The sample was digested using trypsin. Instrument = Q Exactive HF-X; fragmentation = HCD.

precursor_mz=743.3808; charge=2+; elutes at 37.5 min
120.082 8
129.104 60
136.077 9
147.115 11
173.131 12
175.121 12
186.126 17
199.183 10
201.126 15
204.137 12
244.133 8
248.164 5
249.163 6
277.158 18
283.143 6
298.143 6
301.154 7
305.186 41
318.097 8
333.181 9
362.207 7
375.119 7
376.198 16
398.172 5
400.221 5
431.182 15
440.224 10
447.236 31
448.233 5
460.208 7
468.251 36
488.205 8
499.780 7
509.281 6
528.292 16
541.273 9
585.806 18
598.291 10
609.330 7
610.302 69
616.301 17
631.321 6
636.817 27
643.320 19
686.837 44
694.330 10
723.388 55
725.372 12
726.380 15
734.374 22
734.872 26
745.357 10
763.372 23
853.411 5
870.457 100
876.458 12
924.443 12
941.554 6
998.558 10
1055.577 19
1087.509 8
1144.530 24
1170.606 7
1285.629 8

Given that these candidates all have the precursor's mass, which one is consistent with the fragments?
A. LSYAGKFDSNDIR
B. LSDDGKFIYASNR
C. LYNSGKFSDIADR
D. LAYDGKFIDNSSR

B, which is LSDDGKFIYASNR.

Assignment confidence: 99%
Peak labels: 870.457 is y7, 610.302 is y5, 723.388 is y6, 686.837 is y12++, 447.236 is y4, 734.872 is p-NH3++, 763.372 is b7, 734.374 is p-H2O++, 643.320 is y11++, 1055.577 is y9, 277.158 is IY internal, 585.806 is y10++, 616.301 is b6, 186.126 is GK internal, 376.198 is y3, 528.292 is y9++, 201.126 is b2, 431.182 is b4, 173.131 is a2, 175.121 is y1, 876.458 is b8, 598.291 is b6-H2O, 998.558 is y8, 745.357 is b7-H2O, 136.077 is Imm-Y, 488.205 is b5, 1285.629 is y11, 318.097 is SDD internal, 120.082 is Imm-F, 460.208 is a5, 301.154 is DGK internal, 1170.606 is y10, 499.780 is y8++, 375.119 is SDDG internal, 249.163 is IY-CO internal, 298.143 is b3-H2O